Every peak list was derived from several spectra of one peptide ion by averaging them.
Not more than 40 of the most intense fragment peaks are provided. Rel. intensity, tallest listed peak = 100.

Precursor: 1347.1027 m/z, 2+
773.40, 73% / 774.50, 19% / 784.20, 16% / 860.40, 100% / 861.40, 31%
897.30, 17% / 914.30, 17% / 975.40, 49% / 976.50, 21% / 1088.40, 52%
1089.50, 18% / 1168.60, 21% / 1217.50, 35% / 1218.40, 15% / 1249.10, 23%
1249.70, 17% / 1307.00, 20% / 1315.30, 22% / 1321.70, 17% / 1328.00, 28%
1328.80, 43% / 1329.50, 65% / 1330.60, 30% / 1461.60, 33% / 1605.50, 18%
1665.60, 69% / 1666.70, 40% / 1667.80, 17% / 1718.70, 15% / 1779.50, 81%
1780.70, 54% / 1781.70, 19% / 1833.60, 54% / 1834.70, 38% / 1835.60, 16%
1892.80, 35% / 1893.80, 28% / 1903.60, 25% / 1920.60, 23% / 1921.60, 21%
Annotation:
- 773.40: y(7)+
- 860.40: y(8)+ +S
- 975.40: y(9)+ +D
- 1088.40: y(10)+ +L
- 1217.50: y(11)+ +E
- 1461.60: y(13)+ +DE
- 1665.60: y(15)+ +GM[Oxidation]
- 1779.50: y(16)+ +N
- 1892.80: y(17)+ +L
- 914.30: b(8)+
- 1605.50: b(14)+
- 1718.70: b(15)+ +L
- 1833.60: b(16)+ +D
- 1920.60: b(17)+ +S
- 784.20: b(7)-NH3+
- 897.30: b(8)-NH3+
- 1903.60: b(17)-NH3+
- 1329.50: b(12)-H2O+ or y(12)-NH3+
- 774.50: y(7)+ isotope
- 861.40: y(8)+ isotope
- 976.50: y(9)+ isotope
- 1089.50: y(10)+ isotope
- 1218.40: y(11)+ isotope
- 1666.70: y(15)+ isotope
- 1780.70: y(16)+ isotope
- 1834.70: b(16)+ isotope
- 1893.80: y(17)+ isotope
- 1921.60: b(17)+ isotope
Assignment: NEDLSELLNGM[Oxidation]DEELDSPEELGTK
Posterior probability: 90%
PTMs: oxidation on M11; Matched intensity: 80%; Protein match: Ankyrin-3 (Ank3, O70511); Protein positions: 1105-1128; Species: Rattus norvegicus; Order not shown by the fragments: N1-L7, G10-M11, D12-E13, P18-K24

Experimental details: The analysed material came from Rattus norvegicus. Fragmentation = CID. Fragment masses are of low resolution, good to about 0.5 m/z.